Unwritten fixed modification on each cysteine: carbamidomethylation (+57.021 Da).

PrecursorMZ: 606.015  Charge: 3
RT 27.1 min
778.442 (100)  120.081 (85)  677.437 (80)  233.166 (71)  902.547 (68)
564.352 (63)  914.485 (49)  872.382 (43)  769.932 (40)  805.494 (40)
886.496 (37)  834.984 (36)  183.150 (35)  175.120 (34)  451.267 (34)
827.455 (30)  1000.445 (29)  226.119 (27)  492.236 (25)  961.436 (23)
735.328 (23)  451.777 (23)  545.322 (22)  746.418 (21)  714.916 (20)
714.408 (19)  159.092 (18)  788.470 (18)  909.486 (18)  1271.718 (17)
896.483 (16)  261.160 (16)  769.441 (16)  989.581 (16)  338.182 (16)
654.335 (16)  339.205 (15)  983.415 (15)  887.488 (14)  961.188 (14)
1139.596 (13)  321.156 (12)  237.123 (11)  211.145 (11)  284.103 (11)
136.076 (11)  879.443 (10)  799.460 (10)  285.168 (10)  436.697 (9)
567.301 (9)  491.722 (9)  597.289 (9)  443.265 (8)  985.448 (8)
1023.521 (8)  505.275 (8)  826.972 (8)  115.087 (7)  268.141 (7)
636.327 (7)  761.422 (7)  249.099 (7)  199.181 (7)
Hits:
* FLQRPGQSPQLLIYR - confident
Molecular formula: C84H134N24O21
Intensity explained: 69%
Bonds covered: 12 of 14
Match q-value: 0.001
Neutral mass: 1815.023 Da
Annotation:
175.120: y1
338.182: y2
451.267: y3
564.352: y4
677.437: y5
805.494: y6
902.547: y7
451.777: y7^2+
989.581: y8
1271.718: y11
714.408: y12^2+
778.442: y13^2+
834.984: y14^2+
261.160: b2
545.322: b4
827.455: b7
914.485: b8
1139.596: b10
321.156: y2-NH3
788.470: y6-NH3
443.265: y7-NH3^2+
769.441: y13-H2O^2+
769.932: y13-NH3^2+
896.483: b8-H2O
233.166: a2
799.460: a7
886.496: a8
226.119: PQ internal
285.168: QR internal
339.205: PQL internal
120.081: F immonium
136.076: Y immonium

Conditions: Digestion: trypsin. Instrument: Orbitrap Fusion Lumos; fragmentation: HCD.